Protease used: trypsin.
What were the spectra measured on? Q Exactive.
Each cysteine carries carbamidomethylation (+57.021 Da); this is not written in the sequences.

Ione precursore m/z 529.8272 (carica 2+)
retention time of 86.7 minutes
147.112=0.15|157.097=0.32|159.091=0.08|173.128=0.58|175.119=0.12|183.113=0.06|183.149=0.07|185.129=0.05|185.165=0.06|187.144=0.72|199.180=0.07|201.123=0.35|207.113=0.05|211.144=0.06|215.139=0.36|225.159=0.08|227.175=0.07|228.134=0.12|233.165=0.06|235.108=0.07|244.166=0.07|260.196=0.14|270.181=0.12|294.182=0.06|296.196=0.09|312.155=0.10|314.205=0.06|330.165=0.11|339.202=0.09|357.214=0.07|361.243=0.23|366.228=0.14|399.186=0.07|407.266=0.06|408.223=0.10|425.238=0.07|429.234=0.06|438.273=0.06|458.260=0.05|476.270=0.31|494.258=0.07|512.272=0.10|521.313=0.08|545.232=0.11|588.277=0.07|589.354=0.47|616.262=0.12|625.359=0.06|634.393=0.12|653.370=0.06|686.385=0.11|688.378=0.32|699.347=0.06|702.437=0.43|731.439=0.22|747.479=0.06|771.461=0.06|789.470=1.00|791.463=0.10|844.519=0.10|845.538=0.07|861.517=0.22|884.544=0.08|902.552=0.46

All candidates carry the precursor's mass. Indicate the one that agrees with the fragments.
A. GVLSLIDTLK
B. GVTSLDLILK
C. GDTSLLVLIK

A, namely GVLSLIDTLK.

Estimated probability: 99%
Explained peaks: 147.112 y1+, 157.097 b2+, 173.128 LS-CO internal, 183.113 LS-H2O internal, 187.144 TL-CO internal, 199.180 LI-CO internal, 201.123 LS internal, 215.139 TL internal, 227.175 LI internal, 260.196 y2+, 270.181 b3+, 296.196 LSL-H2O internal, 312.155 IDT-H2O internal, 314.205 LSL internal, 330.165 IDT internal, 339.202 b4-H2O+, 357.214 b4+, 361.243 y3+, 429.234 SLID internal, 458.260 y4-H2O+, 476.270 y4+, 521.313 p-NH3++, 589.354 y5+, 702.437 y6+, 771.461 y7-H2O+, 789.470 y7+, 884.544 y8-H2O+, 902.552 y8+